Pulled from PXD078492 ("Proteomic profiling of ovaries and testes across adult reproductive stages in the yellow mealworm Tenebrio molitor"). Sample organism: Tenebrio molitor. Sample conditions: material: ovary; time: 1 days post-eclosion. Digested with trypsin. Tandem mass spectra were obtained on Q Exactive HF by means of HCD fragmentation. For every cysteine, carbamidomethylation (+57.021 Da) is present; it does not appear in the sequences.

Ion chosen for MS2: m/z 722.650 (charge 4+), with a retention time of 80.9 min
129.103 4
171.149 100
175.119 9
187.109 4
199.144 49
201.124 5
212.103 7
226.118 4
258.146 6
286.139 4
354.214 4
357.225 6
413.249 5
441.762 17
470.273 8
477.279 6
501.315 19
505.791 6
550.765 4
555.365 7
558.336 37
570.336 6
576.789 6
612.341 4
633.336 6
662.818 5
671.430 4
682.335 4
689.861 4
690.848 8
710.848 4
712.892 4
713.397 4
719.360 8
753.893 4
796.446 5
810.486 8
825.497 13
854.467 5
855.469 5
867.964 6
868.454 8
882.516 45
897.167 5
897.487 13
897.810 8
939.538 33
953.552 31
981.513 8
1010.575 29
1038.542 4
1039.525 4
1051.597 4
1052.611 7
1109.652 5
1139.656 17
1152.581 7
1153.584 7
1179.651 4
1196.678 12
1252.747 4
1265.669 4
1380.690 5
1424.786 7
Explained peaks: -
Putative peptide: not identified
Precursor neutral mass: 2886.571 Da